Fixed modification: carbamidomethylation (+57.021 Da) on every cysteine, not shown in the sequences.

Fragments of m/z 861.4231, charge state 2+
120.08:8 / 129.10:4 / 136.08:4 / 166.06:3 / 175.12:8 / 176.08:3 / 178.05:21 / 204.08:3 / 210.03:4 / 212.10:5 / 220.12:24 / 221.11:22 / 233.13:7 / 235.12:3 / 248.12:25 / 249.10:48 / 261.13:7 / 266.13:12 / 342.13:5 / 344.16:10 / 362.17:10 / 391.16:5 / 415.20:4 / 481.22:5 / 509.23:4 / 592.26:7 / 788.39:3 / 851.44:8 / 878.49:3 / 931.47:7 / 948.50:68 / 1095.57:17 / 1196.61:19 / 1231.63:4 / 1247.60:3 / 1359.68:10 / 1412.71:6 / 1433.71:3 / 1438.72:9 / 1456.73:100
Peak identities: imm F (120.08), imm Y (136.08), y1 (175.12), int PGG (212.10), int PY-CO (233.13), int HP (235.12), b2-H2O (248.12), b2-NH3 (249.10), int PY (261.13), b2 (266.13), int PYT-H2O (344.16), int PYT (362.17), y15-H2O^2 (788.39), y9 (851.44), y10-NH3 (931.47), y10 (948.50), y11 (1095.57), y12 (1196.61), y13 (1359.68), y14-H2O (1438.72), y14 (1456.73)
Putative peptide: QHPYTFPGGSGTVFAR
Confidence in the match: 90%
Modifications: none
Molecular formula: C79H112N22O22
Monoisotopic mass: 1720.8322 Da
Share of listed intensity explained: 74%
Bonds covered: 7 of 15
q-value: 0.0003
Source protein: Polypeptide N-acetylgalactosaminyltransferase 2 (GALNT2, Q10471)
Location: 364-379
Taxon: Homo sapiens
Precursor neutral mass: 1720.832 Da
Stretches of unproven order: Q1-H2, G8-A15

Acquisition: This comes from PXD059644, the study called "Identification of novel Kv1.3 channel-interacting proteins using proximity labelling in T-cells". The sample is from Homo sapiens. Sample conditions: strain: Jurkat clone E6-1; material: cells; medium: RPMI-1640 with 10% FBS. The digestion used trypsin. Acquired on Q Exactive. Fragment peaks have been charge-reduced to 1+ wherever their charge could be determined.